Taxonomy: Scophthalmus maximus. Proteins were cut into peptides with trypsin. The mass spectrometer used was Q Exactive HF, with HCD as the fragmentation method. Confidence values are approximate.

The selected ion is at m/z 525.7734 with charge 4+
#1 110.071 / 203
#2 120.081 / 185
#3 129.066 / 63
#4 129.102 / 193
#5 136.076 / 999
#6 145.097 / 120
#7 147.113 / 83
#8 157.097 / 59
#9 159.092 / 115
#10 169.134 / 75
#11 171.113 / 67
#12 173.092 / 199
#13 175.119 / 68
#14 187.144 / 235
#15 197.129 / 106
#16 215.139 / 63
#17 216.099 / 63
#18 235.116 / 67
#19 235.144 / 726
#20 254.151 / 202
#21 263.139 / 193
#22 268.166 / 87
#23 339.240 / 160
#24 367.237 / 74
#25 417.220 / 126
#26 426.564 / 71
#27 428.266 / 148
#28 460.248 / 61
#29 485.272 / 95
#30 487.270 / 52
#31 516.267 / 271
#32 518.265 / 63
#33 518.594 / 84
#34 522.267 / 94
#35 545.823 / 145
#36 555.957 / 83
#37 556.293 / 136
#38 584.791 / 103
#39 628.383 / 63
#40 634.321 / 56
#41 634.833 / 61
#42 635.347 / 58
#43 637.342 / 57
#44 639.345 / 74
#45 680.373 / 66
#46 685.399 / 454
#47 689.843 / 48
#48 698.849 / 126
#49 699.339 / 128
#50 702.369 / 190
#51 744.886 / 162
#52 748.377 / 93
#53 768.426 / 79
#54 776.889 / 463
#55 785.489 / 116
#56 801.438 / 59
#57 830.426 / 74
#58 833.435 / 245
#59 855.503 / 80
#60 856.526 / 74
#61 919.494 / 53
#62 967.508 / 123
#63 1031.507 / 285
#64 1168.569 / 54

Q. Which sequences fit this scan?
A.
1) YVATLGVEVHPLM(ox)FHTNR (confident, 99%)

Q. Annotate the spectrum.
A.
- 175.12: y1 +R
- 1031.51: y8
- 516.27: y8^2+
- 1168.57: y9 +H
- 584.79: y9^2+
- 634.32: y10^2+ +V
- 698.85: y11^2+ +E
- 748.38: y12^2+ +V
- 776.89: y13^2+ +G
- 518.27: y13^3+
- 555.96: y14^3+ +L
- 263.14: b2 +YV
- 833.44: b8
- 967.51: y8-64
- 689.84: y11-18^2+
- 744.89: y13-64^2+
- 417.22: b4-18
- 235.14: a2
- 129.10: internal-GV-28
- 145.10: internal-AT-28
- 157.10: internal-GV
- 171.11: internal-VA
- 173.09: internal-AT
- 187.14: internal-TL-28
- 197.13: internal-TL-18
- 215.14: internal-TL
- 216.10: internal-TN
- 110.07: Imm-H
- 120.08: Imm-F
- 136.08: Imm-Y
- 556.29: y14^3+ iso1

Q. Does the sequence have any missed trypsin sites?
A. None present.

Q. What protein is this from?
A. GTP-binding nuclear protein Ran (SMAX5B_002465, A0A2U9C8X4), residues 40 to 57; it is shared, with other genes numbering 1.

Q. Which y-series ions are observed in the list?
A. y1, y8, y9, y10, y11, y12, y13 and y14.

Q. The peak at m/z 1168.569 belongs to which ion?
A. The ion y9 gives the peak at m/z 1168.569; it corresponds to the last 9 residues (HPLMFHTNR), charge 1+.